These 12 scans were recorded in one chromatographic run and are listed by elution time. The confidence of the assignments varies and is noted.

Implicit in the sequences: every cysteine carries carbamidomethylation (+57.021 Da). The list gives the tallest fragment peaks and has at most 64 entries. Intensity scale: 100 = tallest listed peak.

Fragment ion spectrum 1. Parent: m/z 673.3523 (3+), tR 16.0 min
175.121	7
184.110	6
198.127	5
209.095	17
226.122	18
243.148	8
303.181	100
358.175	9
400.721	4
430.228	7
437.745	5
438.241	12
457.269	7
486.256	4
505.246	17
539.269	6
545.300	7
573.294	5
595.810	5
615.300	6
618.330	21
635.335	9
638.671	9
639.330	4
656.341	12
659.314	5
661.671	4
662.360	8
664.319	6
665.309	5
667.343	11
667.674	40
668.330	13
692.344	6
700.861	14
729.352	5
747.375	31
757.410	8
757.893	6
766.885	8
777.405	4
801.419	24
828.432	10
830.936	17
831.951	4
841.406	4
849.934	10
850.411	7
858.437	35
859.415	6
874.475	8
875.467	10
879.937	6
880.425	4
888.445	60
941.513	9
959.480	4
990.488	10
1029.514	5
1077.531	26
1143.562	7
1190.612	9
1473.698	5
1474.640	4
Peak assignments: -
Proposed peptides: unassigned

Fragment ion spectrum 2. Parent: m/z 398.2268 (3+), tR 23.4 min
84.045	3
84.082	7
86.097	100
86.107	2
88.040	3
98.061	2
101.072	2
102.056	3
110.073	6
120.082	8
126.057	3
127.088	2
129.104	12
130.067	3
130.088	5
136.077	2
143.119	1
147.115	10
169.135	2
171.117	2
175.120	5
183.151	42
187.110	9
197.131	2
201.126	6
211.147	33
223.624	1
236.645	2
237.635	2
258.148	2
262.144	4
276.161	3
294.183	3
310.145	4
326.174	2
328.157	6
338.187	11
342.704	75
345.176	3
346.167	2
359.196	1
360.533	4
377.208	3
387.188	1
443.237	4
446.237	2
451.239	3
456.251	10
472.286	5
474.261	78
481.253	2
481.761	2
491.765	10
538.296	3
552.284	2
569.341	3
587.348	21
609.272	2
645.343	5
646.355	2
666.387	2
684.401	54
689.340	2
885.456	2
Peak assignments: {"y1": 175.120, "y2": 338.187, "y4": 552.284, "y5": 689.340, "y5^2+": 345.176, "y7^2+": 443.237, "y8^2+": 491.765, "y9^3+": 360.533, "b2": 211.147, "a2": 183.151, "int. PPV": 294.183, "int. PPVHVD": 645.343, "immonium L/I": 86.097, "immonium D": 88.040, "immonium H": 110.073, "immonium Y": 136.077}
Proposed peptides:
  LPPPVHVDYR - favoured

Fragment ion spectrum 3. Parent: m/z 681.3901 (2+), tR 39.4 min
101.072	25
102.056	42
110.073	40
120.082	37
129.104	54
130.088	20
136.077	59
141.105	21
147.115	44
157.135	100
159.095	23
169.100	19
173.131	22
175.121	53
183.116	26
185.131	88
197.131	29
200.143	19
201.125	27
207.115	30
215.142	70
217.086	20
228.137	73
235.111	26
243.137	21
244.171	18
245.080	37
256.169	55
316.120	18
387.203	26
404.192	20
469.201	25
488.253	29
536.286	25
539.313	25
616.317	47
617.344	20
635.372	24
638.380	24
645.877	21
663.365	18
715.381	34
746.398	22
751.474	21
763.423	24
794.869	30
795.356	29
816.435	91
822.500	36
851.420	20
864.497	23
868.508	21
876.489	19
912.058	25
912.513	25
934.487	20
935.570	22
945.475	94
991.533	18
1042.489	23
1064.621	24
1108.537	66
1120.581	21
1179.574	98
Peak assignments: {"y1": 175.121, "y4": 539.313, "y5": 638.380, "y6": 751.474, "y7": 822.500, "y8": 935.570, "y9": 1064.621, "y11^2+": 645.877, "b2": 169.100, "a2": 141.105, "immonium E": 102.056, "immonium H": 110.073}
Proposed peptides:
  APEELALVHNLR - probable
Explained intensity: 16%; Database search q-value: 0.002; Protein match: Small ribosomal subunit protein mS29 (DAP3, P51398); Protein positions: 283-294; Taxon: Homo sapiens; Residues whose order the peaks leave open: H9-L11

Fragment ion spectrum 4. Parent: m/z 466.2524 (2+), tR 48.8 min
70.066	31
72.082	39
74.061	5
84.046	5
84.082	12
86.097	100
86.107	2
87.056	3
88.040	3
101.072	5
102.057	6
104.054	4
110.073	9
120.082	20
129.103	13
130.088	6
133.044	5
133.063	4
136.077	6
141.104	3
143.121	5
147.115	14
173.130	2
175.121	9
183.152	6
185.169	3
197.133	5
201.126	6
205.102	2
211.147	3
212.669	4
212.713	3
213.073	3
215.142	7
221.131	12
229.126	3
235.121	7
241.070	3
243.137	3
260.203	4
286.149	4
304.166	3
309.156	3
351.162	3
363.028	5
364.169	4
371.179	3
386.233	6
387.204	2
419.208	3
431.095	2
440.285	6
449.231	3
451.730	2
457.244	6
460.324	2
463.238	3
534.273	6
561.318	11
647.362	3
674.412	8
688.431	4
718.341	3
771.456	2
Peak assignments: {"y1": 175.121, "y4": 561.318, "y5": 674.412, "y6": 771.456, "y6^2+": 386.233, "b3": 371.179, "a1": 133.044, "p-H2O^2+": 457.244, "int. SLW": 387.204, "immonium P": 70.066, "immonium L/I": 86.097}
Proposed peptides:
  CPLSLWR - outside chance

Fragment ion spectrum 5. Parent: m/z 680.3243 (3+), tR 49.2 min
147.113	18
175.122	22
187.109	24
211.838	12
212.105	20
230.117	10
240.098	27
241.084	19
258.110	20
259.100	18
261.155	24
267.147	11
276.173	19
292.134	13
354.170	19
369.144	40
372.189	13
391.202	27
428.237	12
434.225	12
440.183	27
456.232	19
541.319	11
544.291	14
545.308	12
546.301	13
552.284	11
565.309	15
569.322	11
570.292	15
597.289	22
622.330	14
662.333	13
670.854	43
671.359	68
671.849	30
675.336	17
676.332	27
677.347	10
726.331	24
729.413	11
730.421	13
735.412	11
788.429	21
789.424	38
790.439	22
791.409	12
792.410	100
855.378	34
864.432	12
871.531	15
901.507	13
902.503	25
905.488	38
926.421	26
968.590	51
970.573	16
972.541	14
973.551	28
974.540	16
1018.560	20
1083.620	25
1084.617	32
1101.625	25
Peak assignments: {"y1": 175.122, "y3": 434.225, "y4": 597.289, "y5": 726.331, "y6": 855.378, "y7": 926.421, "a2": 187.109}
Proposed peptides:
  DVFAHITNNTAEEYVCR - probable
Explained intensity: 12%; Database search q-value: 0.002; Protein match: Protein-glutamine gamma-glutamyltransferase 2 (TGM2, P21980); Protein positions: 490-506; Taxon: Homo sapiens; Residues whose order the peaks leave open: D1-T10, V15-C16

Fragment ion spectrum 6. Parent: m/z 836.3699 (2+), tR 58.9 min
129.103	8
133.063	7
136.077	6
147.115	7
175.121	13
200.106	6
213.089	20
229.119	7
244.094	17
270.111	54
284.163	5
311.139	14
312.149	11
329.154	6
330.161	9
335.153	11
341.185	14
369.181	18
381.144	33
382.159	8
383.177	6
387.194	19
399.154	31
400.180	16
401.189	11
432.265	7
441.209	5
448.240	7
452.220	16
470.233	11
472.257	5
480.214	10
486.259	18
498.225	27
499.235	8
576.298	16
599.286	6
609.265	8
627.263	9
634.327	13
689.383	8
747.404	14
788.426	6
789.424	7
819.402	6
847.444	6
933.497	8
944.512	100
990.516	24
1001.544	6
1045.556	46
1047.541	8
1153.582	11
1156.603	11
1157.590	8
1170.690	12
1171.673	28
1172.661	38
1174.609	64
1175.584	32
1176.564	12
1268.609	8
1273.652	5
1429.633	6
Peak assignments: {"y1": 175.121, "y4": 432.265, "y6": 634.327, "y7": 747.404, "y8": 933.497, "y9": 990.516, "y10": 1153.582, "y11": 1268.609, "b2": 244.094, "immonium Y": 136.077}
Proposed peptides:
  DQCDYGWLSDASVR - probable
Explained intensity: 12%; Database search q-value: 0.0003; Protein match: Versican core protein (VCAN, P13611); Protein positions: 292-305; Taxon: Homo sapiens; Residues whose order the peaks leave open: D1-Q2, S9-D10, A11-V13

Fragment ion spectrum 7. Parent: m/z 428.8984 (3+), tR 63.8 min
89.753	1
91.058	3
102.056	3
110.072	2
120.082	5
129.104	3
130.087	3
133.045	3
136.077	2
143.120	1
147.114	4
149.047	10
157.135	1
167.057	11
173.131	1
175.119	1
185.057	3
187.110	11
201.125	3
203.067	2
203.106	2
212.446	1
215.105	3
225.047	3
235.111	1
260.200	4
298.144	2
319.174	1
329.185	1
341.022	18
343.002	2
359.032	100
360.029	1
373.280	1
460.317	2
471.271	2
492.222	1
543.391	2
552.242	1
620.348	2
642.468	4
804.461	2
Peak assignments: {"y1": 147.114, "y2": 260.200, "y3": 373.280, "y4": 460.317, "y5": 620.348, "y7": 804.461, "y8^2+": 471.271, "b5": 552.242, "y1-H2O": 129.104, "y1-NH3": 130.087, "a2": 203.067, "immonium H": 110.072, "immonium C(cam)": 133.045}
Proposed peptides:
  DDIHAICSLLK - probable
Explained intensity: 14%; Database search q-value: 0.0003; Protein match: Rac GTPase-activating protein 1 (RACGAP1, Q9H0H5); Protein positions: 413-423; Taxon: Homo sapiens; Residues whose order the peaks leave open: D1-I3

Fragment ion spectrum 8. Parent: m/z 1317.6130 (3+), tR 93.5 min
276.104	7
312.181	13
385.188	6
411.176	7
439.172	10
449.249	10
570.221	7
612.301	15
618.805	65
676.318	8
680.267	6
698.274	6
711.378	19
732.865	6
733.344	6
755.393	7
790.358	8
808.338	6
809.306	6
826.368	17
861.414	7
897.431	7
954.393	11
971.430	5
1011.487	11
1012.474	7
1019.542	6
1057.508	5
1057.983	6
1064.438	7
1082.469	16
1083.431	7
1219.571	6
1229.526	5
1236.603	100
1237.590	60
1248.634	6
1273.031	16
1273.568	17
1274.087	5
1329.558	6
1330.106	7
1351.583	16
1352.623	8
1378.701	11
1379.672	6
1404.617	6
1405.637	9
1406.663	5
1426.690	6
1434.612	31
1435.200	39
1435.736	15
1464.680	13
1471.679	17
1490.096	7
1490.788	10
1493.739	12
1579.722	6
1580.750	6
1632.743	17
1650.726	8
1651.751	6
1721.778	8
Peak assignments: {"y2": 312.181, "y3": 449.249, "y4": 612.301, "y5": 711.378, "y7": 897.431, "y8": 1011.487, "y10": 1236.603, "y10^2+": 618.805, "y11^2+": 676.318, "y12^2+": 732.865, "y13": 1579.722, "y15^2+": 861.414, "y18^2+": 1057.983, "y22^2+": 1273.568, "y23^2+": 1330.106, "y25^2+": 1435.200, "b3": 276.104, "b4": 439.172, "b5": 570.221, "b6": 698.274, "b8": 954.393, "b9": 1082.469, "y10-NH3": 1219.571, "y14-H2O": 1632.743, "y25-NH3^2+": 1426.690, "b6-H2O": 680.267, "b7-NH3": 809.306, "b9-H2O": 1064.438, "a4": 411.176, "int. QQQ": 385.188}
Proposed peptides:
  GSMYMQQQQPLLSTQDFN(deam)MAADIDPQNADVYHHR - probable
Explained intensity: 55%; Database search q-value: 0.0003; Protein match: Mitochondrial import receptor subunit TOM70 (TOMM70, O94826); Protein positions: 374-407; Taxon: Homo sapiens; Residues whose order the peaks leave open: G1-M3, P10-L11, S13-D16, F17-M19, P25-Q26, A28-D29, H33-R34

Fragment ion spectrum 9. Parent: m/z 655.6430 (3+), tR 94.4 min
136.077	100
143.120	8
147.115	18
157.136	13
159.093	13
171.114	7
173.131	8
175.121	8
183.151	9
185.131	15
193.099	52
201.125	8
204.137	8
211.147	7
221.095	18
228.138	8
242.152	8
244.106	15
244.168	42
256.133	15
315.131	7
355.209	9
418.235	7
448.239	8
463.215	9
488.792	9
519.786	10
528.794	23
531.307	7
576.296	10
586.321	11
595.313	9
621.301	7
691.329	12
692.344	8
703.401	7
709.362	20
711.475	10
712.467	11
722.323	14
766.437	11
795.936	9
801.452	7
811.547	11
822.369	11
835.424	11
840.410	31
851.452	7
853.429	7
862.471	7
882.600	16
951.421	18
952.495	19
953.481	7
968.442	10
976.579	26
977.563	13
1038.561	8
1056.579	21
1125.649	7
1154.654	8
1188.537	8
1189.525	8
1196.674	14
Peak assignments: {"y1": 147.115, "y4": 448.239, "y5": 595.313, "y6": 709.362, "y7": 840.410, "y8": 968.442, "y10": 1188.537, "b2": 221.095, "y2-NH3": 201.125, "y6-H2O": 691.329, "y6-NH3": 692.344, "y7-H2O": 822.369, "y8-NH3": 951.421, "y11-H2O^2+": 621.301, "a2": 193.099, "int. LAG": 242.152, "immonium Y": 136.077, "immonium W": 159.093}
Proposed peptides:
  GYEGWLAGYQMNFETAK - probable
Explained intensity: 41%; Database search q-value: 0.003; Protein match: Non-selective voltage-gated ion channel VDAC1 (VDAC1, P21796); Protein positions: 145-161; Taxon: Homo sapiens; Residues whose order the peaks leave open: G1-Y2, E3-A7, G8-Y9, E14-A16

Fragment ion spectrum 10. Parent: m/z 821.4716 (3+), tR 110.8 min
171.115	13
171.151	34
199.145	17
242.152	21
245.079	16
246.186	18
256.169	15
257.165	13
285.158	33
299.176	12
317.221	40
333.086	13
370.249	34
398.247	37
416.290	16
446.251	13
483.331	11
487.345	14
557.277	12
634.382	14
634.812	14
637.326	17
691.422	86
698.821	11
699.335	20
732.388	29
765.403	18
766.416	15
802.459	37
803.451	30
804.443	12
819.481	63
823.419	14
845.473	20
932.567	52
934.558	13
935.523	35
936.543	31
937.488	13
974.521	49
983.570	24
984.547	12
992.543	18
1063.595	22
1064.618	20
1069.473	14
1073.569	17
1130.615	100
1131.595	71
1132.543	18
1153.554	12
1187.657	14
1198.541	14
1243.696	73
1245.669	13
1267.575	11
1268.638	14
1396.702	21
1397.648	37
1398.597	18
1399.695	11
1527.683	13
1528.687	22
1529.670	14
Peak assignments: {"y14^2+": 803.451, "b9": 984.547}
Proposed peptides:
  NLINQTTAKATLTQMLNVIFAR isolated at M+1 - uncertain

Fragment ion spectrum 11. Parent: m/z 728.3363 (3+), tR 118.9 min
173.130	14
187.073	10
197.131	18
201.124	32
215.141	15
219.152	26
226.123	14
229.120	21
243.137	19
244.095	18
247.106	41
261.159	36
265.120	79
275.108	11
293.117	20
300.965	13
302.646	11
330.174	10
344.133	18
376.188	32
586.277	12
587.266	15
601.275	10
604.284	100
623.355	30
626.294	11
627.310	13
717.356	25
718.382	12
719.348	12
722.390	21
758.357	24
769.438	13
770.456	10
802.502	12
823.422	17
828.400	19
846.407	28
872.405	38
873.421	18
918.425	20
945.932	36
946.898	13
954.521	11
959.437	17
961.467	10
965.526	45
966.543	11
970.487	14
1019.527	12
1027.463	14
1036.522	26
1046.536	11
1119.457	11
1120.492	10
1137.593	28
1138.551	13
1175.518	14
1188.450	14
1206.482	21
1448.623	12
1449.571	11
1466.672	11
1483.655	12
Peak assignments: {"y2": 261.159, "y3": 376.188, "y5": 604.284, "y5^2+": 302.646, "y7": 846.407, "y9": 1046.536, "y16^2+": 872.405, "y17^2+": 945.932, "y18^2+": 1027.463, "b2": 293.117, "y5-H2O": 586.277, "y7-H2O": 828.400, "b2-H2O": 275.108, "b10-H2O": 1119.457, "b11-H2O": 1206.482, "b13-H2O": 1448.623, "a2": 265.120, "int. PMD": 344.133}
Proposed peptides:
  EYFGGFGEVESIELPMDNK, carrying a sodium ion in place of a proton (+21.982 Da) at an undetermined site - probable
Protein match: Heterogeneous nuclear ribonucleoprotein D0 (HNRNPD, Q14103); Protein positions: 200-218; Taxon: Homo sapiens

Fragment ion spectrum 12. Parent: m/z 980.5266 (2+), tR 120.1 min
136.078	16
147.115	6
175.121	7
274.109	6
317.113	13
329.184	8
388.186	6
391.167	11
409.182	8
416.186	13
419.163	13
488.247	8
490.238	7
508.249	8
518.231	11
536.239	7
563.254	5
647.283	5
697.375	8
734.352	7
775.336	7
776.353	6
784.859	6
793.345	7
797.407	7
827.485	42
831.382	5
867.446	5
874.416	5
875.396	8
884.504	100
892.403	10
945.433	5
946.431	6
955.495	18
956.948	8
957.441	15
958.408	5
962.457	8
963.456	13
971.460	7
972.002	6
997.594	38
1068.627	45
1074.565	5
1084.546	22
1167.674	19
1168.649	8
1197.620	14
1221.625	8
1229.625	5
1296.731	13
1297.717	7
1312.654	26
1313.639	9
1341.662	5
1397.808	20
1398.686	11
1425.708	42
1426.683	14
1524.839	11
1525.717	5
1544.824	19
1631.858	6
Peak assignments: {"y1": 175.121, "y8": 827.485, "y9": 884.504, "y10": 997.594, "y11": 1068.627, "y12": 1167.674, "y13": 1296.731, "y14": 1397.808, "b3": 317.113, "b4": 416.186, "b5": 563.254, "b7": 793.345, "b8": 892.403, "b9": 963.456, "b6-NH3": 647.283, "b7-H2O": 775.336, "b8-H2O": 874.416, "b8-NH3": 875.396, "b9-H2O": 945.433, "b9-NH3": 946.431, "b14-H2O": 1398.686, "a4": 388.186, "p-NH3^2+": 972.002}
Proposed peptides:
  DSNVFTEVAIGPSVLNAAR - secure
Explained intensity: 49%; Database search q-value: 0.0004; Protein match: Isoleucine--tRNA ligase, mitochondrial (IARS2, Q9NSE4); Protein positions: 702-720; Taxon: Homo sapiens; Residues whose order the peaks leave open: D1-N3, P12-A18

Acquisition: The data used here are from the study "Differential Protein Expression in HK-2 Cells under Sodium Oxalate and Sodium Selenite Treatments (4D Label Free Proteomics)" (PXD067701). Sample from Homo sapiens. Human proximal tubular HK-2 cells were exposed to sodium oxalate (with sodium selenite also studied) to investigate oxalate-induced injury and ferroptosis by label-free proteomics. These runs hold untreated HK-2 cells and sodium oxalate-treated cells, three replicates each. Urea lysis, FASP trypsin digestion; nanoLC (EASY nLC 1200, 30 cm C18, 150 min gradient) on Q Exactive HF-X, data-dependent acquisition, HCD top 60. The sample: strain: HK-2; material: cells; treatment: sodium oxalate. Digest: trypsin. Peptide fragmentation: HCD.